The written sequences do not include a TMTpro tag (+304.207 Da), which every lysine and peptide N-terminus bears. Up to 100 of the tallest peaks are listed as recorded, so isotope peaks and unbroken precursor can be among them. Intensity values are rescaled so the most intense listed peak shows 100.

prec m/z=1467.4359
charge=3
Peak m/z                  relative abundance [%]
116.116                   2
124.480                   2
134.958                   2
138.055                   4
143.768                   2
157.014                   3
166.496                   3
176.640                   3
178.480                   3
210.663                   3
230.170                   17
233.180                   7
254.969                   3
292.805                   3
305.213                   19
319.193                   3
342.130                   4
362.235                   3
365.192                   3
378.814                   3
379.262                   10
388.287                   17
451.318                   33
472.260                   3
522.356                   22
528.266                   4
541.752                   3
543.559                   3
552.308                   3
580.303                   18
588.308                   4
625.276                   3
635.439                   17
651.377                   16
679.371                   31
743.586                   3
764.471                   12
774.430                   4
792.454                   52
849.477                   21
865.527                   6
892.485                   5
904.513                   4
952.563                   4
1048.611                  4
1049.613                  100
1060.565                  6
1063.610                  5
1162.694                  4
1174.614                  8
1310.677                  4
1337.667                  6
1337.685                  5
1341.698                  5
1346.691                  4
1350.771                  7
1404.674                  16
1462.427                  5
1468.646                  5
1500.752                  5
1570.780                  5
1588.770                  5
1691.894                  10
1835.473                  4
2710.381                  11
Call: GW[Dioxidation]VLGPNNYYSFASQQQKPEDSTIPSTELAK
Reliability: fairly high
Molecular formula: C179[13C]21H306N42[15N]6O62; Theoretical neutral mass: 4399.2794 Da; Error: +1.5 ppm; Source protein: 26S proteasome non-ATPase regulatory subunit 8 (Psmd8, Q9CX56); Neutral mass: 4399.286 Da; Residues whose order the peaks leave open: P6-N7, S11-K18, P19-D21, S22-T23, T27-E28
Peak identities:
| m/z | ion |
|---|---|
| 305.213 | whole tag |
| 342.130 | internal PED |
| 362.235 | b(1) |
| 451.318 | y(1) |
| 522.356 | y(2) |
| 528.266 | internal PSTEL |
| 552.308 | a(2) |
| 580.303 | b(2) |
| 635.439 | y(3) |
| 651.377 | a(3) |
| 679.371 | b(3) |
| 774.430 | internal KPED |
| 792.454 | b(4) |
| 849.477 | b(5) |
| 865.527 | y(5) |
| 952.563 | y(6) |
| 1049.613 | y(7) |
| 1060.565 | b(7) |
| 1162.694 | y(8) |
| 1174.614 | b(8) |
| 1337.685 | b(9) |
| 1346.691 | b(18)-NH3 2+ |
| 1350.771 | y(10) |
| 1500.752 | b(10) |
| 1691.894 | y(13) |

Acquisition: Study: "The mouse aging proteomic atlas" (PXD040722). Sample source (organism): Mus musculus. The sample: strain: C57BL/6J; genotype: wild type; mixed in run: ages 6, 15, 24 and 30 months. The digest was prepared with trypsin. The instrument in this experiment was Orbitrap Fusion Lumos.